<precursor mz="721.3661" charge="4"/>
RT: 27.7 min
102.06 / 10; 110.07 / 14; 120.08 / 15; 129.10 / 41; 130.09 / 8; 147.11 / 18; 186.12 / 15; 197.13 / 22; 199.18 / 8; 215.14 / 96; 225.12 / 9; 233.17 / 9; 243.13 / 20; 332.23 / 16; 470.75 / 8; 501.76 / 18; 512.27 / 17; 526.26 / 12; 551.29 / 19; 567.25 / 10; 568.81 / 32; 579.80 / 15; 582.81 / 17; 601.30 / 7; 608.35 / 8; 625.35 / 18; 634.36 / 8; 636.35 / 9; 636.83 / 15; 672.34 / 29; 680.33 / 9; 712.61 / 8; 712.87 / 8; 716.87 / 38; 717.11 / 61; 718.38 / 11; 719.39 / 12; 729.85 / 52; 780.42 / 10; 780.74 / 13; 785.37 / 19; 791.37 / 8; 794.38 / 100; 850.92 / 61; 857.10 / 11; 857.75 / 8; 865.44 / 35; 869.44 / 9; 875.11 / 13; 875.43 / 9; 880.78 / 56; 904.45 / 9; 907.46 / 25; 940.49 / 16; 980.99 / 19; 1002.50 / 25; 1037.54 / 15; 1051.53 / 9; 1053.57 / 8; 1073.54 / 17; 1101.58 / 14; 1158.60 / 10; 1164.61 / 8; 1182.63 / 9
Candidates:
#1 EIADDHKLFLIEDAAQAHGAEFEGKK (prob. 99%)
Elemental formula: C128H196N34O42
Calculated monoisotopic mass: 2881.4246 Da
Matched intensity: 76%
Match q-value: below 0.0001
Species: Methanococcus maripaludis
Neutral mass: 2881.435 Da
What each peak is:
- a1, 102.06
- H immonium, 110.07
- F immonium, 120.08
- y1-H2O, 129.10
- y1-NH3, 130.09
- y1, 147.11
- int GK, 186.12
- a2, 215.14
- b2-H2O, 225.12
- b2, 243.13
- y3, 332.23
- y9^2, 501.76
- b9-H2O^2, 526.26
- b10-H2O^2, 582.81
- y11^2, 601.30
- y5, 608.35
- y12^2, 636.83
- y13^2, 672.34
- b12^2, 712.87
- precursor-H2O^4, 716.87
- precursor-NH3^4, 717.11
- y14^2, 729.85
- y15-H2O^2, 785.37
- b7-H2O, 791.37
- y15^2, 794.38
- y16^2, 850.92
- y23^3, 857.10
- y8, 865.44
- y24^3, 880.78
- b8-H2O, 904.45
- y17^2, 907.46
- y18^2, 980.99
- y9, 1002.50
- y19^2, 1037.54
- b9-H2O, 1051.53
- y10, 1073.54
- y20^2, 1101.58
- b10-H2O, 1164.61
- b10, 1182.63

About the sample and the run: Species in the dataset: Nitratidesulfovibrio vulgaris str. Hildenborough and Methanococcus maripaludis S2. Conditions of this sample: treatment: monoculture; material: whole cells; medium: CCMA medium, anaerobic, 37 °C; time: stationary phase. Digestion of the proteins employed trypsin. Note that the data were acquired on Orbitrap Exploris 480 with HCD fragmentation.